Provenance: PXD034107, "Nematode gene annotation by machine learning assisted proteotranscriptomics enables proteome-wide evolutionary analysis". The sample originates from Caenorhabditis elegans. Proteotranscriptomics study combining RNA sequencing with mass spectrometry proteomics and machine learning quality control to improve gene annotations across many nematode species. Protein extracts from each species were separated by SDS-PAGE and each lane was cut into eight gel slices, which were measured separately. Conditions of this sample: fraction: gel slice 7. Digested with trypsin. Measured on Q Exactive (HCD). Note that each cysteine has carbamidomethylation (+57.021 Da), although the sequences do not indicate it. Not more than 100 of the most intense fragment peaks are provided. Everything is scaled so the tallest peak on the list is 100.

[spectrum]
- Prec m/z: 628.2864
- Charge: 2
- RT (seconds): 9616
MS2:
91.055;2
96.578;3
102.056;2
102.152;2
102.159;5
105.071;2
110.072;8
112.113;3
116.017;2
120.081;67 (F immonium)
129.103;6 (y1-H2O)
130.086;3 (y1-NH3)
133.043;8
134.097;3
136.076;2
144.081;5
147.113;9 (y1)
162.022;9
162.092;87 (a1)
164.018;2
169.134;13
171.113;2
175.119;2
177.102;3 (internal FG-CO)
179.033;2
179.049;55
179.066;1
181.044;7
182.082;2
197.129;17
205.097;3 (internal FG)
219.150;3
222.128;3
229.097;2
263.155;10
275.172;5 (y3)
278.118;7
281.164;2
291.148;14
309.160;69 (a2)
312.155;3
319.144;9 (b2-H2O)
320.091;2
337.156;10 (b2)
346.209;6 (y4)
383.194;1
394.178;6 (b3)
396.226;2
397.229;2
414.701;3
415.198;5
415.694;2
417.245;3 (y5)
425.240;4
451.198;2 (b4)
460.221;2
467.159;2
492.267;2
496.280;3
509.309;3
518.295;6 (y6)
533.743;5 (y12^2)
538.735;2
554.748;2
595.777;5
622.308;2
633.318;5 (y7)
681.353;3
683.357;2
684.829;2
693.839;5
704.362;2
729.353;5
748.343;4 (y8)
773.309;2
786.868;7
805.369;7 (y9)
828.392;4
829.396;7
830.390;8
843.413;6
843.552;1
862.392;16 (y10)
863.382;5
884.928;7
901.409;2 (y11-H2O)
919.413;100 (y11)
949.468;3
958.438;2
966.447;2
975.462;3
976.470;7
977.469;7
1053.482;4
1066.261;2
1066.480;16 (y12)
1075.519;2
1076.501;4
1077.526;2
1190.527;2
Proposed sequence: [+42.0106]-FFGGGDDTAAGAK
Est. probability: 85%
Could also be: other, probability 15%
Modifications: acetylation on the N-terminus | Chemical formula: C55H78N14O20 | Calculated monoisotopic mass: 1254.5517 Da | Error: +5.2 ppm | Intensity explained: 56% | Backbone bonds with an ion: 11 of 12 | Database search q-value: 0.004 | Taxon: Caenorhabditis elegans | Measured neutral mass: 1254.558 Da | Residues whose order the peaks leave open: G11-A12